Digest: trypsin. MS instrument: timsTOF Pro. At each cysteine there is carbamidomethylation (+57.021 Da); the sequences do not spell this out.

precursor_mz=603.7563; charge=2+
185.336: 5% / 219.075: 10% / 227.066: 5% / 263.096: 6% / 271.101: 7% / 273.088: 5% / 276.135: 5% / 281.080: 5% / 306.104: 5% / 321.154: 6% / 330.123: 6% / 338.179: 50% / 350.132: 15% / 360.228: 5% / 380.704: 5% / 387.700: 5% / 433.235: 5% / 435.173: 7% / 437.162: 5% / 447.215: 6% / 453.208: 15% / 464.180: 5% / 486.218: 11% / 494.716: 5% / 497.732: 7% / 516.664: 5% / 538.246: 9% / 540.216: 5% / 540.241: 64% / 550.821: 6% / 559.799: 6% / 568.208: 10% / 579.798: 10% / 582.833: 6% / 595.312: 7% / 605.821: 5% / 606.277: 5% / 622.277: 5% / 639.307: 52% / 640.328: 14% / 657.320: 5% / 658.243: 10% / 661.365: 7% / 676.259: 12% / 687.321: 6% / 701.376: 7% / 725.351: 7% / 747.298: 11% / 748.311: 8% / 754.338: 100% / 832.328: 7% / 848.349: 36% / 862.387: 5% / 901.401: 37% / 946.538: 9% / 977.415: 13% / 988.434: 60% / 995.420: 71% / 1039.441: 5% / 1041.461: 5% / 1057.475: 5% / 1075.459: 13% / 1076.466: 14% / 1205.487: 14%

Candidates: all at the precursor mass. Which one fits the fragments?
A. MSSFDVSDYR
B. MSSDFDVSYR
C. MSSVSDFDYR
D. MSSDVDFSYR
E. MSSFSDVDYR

Selected: A, MSSFDVSDYR.

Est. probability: 0.99
Annotation: y2-NH3 (321.154) | y2 (338.179) | internal SFD (350.132) | b4-H2O (435.173) | internal SSFD (437.162) | y3 (453.208) | y8-NH3++ (486.218) | y8++ (494.716) | y9++ (538.246) | y4 (540.241) | b5 (568.208) | y5-NH3 (622.277) | y5 (639.307) | y6 (754.338) | y7 (901.401) | y8 (988.434) | y9-H2O (1057.475) | y9 (1075.459) | y9 iso1 (1076.466)